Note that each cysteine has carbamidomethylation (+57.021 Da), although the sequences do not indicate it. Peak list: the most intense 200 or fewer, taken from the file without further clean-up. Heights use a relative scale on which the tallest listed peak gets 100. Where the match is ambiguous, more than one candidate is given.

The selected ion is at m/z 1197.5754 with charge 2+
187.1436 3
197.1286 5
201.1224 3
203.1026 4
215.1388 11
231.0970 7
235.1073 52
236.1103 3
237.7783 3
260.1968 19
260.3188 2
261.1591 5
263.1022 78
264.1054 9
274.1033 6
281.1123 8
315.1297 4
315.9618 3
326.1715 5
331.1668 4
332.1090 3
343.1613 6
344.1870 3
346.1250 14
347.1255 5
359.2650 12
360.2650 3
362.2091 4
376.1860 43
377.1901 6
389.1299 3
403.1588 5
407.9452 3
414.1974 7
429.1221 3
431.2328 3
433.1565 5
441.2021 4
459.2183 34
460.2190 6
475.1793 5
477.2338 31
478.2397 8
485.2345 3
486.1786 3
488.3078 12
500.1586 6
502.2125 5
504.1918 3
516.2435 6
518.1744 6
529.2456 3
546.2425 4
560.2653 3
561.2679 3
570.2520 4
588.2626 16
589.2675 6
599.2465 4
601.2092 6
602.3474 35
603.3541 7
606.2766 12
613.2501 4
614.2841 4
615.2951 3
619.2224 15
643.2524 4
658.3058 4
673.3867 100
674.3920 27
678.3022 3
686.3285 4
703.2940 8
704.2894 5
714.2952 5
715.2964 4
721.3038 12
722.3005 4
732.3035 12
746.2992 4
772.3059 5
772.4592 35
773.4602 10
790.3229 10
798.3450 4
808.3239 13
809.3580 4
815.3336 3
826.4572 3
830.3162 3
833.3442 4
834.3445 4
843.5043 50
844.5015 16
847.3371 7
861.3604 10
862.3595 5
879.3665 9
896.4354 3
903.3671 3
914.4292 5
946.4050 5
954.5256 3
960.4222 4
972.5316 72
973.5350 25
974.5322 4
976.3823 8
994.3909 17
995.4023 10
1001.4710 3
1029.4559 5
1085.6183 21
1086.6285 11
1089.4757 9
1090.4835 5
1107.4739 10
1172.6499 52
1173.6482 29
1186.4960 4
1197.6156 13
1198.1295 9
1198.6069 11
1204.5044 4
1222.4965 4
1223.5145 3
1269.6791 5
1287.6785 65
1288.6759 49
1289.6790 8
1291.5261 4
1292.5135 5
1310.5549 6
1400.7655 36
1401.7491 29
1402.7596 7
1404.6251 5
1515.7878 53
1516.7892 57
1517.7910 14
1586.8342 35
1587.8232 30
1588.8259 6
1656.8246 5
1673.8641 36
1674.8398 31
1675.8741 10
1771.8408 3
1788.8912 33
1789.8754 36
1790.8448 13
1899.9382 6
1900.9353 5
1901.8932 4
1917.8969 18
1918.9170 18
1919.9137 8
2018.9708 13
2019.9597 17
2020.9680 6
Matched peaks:
  260.1968 y2+
  359.2650 y3+
  488.3078 y4+
  602.3474 y5+
  673.3867 y6+
  772.4592 y7+
  843.5043 y8+
  972.5316 y9+
  1085.6183 y10+
  1172.6499 y11+
  1287.6785 y12+
  1400.7655 y13+
  1515.7878 y14+
  1586.8342 y15+
  1673.8641 y16+
  1788.8912 y17+
  2018.9708 y19+
  263.1022 b2+
  376.1860 b3+
  477.2338 b4+
  606.2766 b5+
  721.3038 b6+
  808.3239 b7+
  879.3665 b8+
  994.3909 b9+
  1107.4739 b10+
  1222.4965 b11+
  826.4572 y8-NH3+
  954.5256 y9-H2O+
  1269.6791 y12-H2O+
  1656.8246 y16-NH3+
  1771.8408 y17-NH3+
  1899.9382 y18-H2O+
  1001.4710 y19-NH3++
  459.2183 b4-H2O+
  588.2626 b5-H2O+
  703.2940 b6-H2O+
  790.3229 b7-H2O+
  861.3604 b8-H2O+
  976.3823 b9-H2O+
  1089.4757 b10-H2O+
  1204.5044 b11-H2O+
  1291.5261 b12-H2O+
  1404.6251 b13-H2O+
  235.1073 a2+
  187.1436 int(LT-CO)
  197.1286 int(LT-H2O)
  201.1224 int(SI)
  203.1026 int(TE-CO)
  215.1388 int(LT)
  231.0970 int(TE)
  261.1591 int(FL)
  274.1033 int(DSA)
  315.1297 int(ANE)
  332.1090 int(EDS)
  343.1613 int(NEV)
  346.1250 int(TED)
  362.2091 int(FLT)
  389.1299 int(DSAD)
  414.1974 int(VANE)
  433.1565 int(TEDS)
  236.1103 a2+ 13C
  264.1054 b2+ 13C
  347.1255 int(TED) 13C
  360.2650 y3+ 13C
  377.1901 b3+ 13C
  460.2190 b4-H2O+ 13C
  478.2397 b4+ 13C
  589.2675 b5-H2O+ 13C
  603.3541 y5+ 13C
  674.3920 y6+ 13C
  722.3005 b6+ 13C
  773.4602 y7+ 13C
  844.5015 y8+ 13C
  862.3595 b8-H2O+ 13C
  973.5350 y9+ 13C
  974.5322 y9+ 13C2
  995.4023 b9+ 13C
  1086.6285 y10+ 13C
  1090.4835 b10-H2O+ 13C
  1173.6482 y11+ 13C
  1288.6759 y12+ 13C
  1289.6790 y12+ 13C2
  1516.7892 y14+ 13C
  1517.7910 y14+ 13C2
  1900.9353 y18-H2O+ 13C
  2019.9597 y19+ 13C
  2020.9680 y19+ 13C2
Sequence: DFLTEDSADLDSIEAVANEVLK (prob. 99%)
Modifications: none
Molecular formula: C103H164N24O41
Mass error: -5.1 ppm
Bonds covered: 19 of 21
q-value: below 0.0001
Observed mass: 2393.136 Da

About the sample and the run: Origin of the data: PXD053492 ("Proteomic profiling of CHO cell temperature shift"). Source species: Cricetulus griseus. Recorded for this sample: strain: CHO-K1 (monoclonal antibody producing); material: cells; medium: SFM-II; treatment: temperature shift to 31 °C. Digestion: trypsin. Instrument used: Orbitrap Eclipse. Fragmentation used: HCD.